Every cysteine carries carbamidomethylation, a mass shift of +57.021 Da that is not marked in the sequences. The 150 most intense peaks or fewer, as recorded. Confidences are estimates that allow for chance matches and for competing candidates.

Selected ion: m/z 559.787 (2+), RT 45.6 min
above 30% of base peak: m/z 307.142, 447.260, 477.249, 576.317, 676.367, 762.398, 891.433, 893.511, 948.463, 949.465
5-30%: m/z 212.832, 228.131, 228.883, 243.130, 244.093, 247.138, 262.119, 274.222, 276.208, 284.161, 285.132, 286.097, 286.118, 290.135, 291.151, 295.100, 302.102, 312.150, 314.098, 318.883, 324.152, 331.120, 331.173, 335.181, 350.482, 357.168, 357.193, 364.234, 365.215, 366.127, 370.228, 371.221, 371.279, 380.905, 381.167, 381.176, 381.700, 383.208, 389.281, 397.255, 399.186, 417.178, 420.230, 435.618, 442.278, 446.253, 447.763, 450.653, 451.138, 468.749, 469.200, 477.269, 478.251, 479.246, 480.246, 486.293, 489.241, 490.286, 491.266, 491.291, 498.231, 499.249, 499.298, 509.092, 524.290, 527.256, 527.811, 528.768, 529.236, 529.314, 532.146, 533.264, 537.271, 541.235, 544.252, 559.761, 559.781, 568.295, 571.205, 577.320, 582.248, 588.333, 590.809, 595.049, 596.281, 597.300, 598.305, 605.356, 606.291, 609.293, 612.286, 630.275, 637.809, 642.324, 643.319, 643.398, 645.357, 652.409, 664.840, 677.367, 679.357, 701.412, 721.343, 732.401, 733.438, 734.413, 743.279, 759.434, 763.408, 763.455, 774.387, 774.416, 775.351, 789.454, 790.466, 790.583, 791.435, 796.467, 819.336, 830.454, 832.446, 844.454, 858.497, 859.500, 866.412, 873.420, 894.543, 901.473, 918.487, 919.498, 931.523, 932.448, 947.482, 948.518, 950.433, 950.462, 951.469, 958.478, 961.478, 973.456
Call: WLGREGLCK 85% or something unlisted 15%
Modifications: only the fixed ones
Bond coverage: 5 of 8
From protein: DNA/RNA-binding protein KIN17 (KIN, O60870)
Taxon: Homo sapiens
Measured neutral mass: 1117.559 Da
Residues whose order the peaks leave open: W1-G3, C8-K9
Peak identities: 477.249 [y4] | 762.398 [y6] | 307.142 [y2] | 642.324 [b5] | 420.230 [y3] | 478.251 [y4 13C] | 381.700 [y6^2] | 763.408 [y6 13C] | 606.291 [y5] | 357.193 [b3]
Apparently also in the isolation window: SNELWTEIK (2+, m/z 560.29): 490.286 [y4] | 676.367 [y5] | 789.454 [y6] | 918.487 [y7] | 973.456 [b8]

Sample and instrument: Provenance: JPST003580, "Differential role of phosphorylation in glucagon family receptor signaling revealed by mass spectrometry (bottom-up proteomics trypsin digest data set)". Organism: Homo sapiens. Recorded for this sample: strain: FreeStyle 293-F; material: cells; treatment: GIP (1-42); dose: 1 µM; time: 10 min. Proteolysis: trypsin.